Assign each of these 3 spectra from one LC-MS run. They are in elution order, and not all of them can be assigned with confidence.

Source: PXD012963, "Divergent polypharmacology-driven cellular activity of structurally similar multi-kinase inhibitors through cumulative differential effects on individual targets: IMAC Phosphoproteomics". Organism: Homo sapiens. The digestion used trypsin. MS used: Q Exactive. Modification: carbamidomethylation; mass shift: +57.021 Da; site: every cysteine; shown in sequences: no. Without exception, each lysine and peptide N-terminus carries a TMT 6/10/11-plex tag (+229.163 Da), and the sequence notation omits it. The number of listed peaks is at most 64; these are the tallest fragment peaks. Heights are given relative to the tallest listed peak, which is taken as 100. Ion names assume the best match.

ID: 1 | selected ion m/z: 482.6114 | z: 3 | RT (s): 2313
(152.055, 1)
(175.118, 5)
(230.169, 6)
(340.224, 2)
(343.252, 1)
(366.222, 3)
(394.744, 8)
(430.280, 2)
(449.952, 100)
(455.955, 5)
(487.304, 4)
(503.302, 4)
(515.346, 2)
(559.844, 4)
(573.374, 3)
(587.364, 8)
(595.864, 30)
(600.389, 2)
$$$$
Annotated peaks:
* 175.118 = y1
* 230.169 = cleaved tag
* 340.224 = y3++
* 343.252 = b1
* 430.280 = b2
* 449.952 = prec-H3PO4+++
* 487.304 = b3
* 503.302 = y7-H3PO4++
* 515.346 = y2-NH3
* 587.364 = b7-H3PO4++
* 600.389 = b4
Matches:
- LSGLS(+79.97)FKR (confidence 0.90)
Monoisotopic mass: 1444.8209 Da; Share of listed intensity explained: 72%; Species: Homo sapiens

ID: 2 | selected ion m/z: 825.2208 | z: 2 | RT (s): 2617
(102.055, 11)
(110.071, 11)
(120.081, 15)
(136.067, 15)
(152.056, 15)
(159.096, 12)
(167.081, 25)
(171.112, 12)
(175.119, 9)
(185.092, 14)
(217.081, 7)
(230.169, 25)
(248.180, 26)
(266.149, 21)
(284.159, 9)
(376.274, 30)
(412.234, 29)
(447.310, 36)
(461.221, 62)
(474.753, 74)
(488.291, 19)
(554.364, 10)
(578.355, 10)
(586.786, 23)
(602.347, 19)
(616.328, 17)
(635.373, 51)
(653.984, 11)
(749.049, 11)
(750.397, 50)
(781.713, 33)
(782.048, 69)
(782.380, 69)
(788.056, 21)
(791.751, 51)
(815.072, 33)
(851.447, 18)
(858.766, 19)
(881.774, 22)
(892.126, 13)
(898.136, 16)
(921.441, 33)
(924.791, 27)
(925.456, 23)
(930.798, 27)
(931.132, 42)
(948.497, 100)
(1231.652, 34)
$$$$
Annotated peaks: no assignments
Matches: no reliable match

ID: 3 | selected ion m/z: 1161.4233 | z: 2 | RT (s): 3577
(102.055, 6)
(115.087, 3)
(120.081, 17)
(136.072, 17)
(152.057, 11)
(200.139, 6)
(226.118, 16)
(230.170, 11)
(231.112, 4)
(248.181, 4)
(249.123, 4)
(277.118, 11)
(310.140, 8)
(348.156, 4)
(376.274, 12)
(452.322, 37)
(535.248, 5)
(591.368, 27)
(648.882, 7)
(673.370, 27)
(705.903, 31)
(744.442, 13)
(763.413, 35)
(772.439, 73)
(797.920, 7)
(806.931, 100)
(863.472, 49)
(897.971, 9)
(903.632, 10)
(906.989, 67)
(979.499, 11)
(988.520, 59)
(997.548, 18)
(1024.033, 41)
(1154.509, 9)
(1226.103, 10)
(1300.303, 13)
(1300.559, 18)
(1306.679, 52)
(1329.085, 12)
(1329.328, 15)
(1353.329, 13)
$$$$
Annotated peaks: no assignments
Matches: unidentified